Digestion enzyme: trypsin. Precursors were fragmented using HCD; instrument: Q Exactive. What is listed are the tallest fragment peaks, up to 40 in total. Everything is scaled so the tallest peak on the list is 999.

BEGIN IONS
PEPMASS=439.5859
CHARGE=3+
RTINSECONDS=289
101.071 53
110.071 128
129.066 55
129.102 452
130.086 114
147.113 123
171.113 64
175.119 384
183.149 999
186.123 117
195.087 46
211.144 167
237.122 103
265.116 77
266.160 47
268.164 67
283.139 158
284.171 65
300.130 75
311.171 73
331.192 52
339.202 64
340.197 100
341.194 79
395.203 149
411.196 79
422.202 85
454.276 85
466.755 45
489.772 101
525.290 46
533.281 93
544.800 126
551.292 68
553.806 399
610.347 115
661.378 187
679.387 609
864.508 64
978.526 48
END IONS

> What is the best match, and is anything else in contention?
PIGANGKPQLGHK (prob. 0.99)

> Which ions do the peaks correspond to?
a(2)+ (183.149); y(6)+ (679.387); y(1)-H2O+ (129.102); y(11)++ (553.806); b(2)+ (211.144); immonium H (110.071); y(1)+ (147.113); internal GK (186.123); y(12)++ (610.347); y(1)-NH3+ (130.086); y(9)++ (489.772); y(6)++ (340.197); internal PQLGH (533.281); y(4)+ (454.276); y(3)+ (341.194); internal GANG (300.130); b(7)-NH3++ (311.171); b(3)+ (268.164); y(2)+ (284.171); internal IG (171.113); y(8)+ (864.508); b(4)+ (339.202); internal GA (129.066); immonium Q (101.071); y(2)-H2O+ (266.160); y(10)++ (525.290); internal GH (195.087)

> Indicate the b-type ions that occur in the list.
b2, b3 and b4.

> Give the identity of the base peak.
The signal at m/z 183.149 is annotated a(2)+: the first 2 residues (PI), charge 1+, minus CO.